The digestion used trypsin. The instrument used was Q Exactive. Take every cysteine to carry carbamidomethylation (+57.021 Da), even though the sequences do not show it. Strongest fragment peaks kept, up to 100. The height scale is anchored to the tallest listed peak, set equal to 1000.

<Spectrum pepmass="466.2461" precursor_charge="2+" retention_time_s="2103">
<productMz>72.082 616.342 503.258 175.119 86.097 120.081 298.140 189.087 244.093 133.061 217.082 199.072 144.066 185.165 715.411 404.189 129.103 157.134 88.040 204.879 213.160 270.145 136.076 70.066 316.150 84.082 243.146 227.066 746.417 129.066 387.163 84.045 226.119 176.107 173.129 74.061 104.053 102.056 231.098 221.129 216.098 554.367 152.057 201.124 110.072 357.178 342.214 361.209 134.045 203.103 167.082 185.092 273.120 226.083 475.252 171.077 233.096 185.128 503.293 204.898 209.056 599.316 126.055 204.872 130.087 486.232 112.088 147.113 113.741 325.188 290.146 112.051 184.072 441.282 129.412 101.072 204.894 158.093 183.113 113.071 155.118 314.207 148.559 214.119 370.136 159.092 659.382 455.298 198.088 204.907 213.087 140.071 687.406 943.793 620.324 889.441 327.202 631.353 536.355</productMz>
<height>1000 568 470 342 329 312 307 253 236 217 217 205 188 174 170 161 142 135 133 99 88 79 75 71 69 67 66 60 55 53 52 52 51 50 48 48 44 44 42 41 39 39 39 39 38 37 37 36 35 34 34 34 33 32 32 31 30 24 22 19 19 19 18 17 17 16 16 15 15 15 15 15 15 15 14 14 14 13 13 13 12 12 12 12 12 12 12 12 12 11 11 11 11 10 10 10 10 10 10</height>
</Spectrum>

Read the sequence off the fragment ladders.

The precursor at m/z 466.2461 with charge 2+ has a neutral mass of 930.478 Da.

y ladder as read from the C-terminus, with water plus a proton (19.018) as the base:
y1 175.119: +156.101 = R
y2 290.146: +115.027 = D
y3 404.189: +114.043 = N
y4 503.258: +99.069 = V
y5 616.342: +113.084 = L/I
y6 715.411: +99.069 = V
Last y ion to MH+: 216.07 = a gap that may be D + T, or E + S (this step gives no order)

b ladder (N-terminus first), start = proton (1.007):
b2 217.082: +216.075 = a gap that may be D + T, or E + S (this step gives no order)
b3 316.150: +99.068 = V

Together the steps give [gap 216.075]VLVNDR, with each open stretch written as its mass. I and L are not distinguished.

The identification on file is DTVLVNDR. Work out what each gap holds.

216.075 Da is DT, whose residues add up to 216.075.
Its calculated mass is 930.477 Da, and the precursor gives 930.478.

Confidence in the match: 99%
Fragment matches:
- 175.119: y1 +R
- 290.146: y2 +D
- 404.189: y3 +N
- 503.258: y4 +V
- 616.342: y5 +L
- 715.411: y6 +V
- 217.082: b2 +DT
- 316.150: b3 +V
- 158.093: y1-NH3
- 273.120: y2-NH3
- 387.163: y3-NH3
- 486.232: y4-NH3
- 599.316: y5-NH3
- 199.072: b2-H2O
- 298.140: b3-H2O
- 88.040: a1
- 189.087: a2
- 173.129: int TV-CO
- 183.113: int TV-H2O
- 185.165: int VL-CO
- 201.124: int TV
- 213.160: int VL
- 214.119: int VN
- 314.207: int TVL
- 327.202: int LVN
- 72.082: V immonium
- 74.061: T immonium
- 86.097: L/I immonium
- 112.088: R-NH3 immonium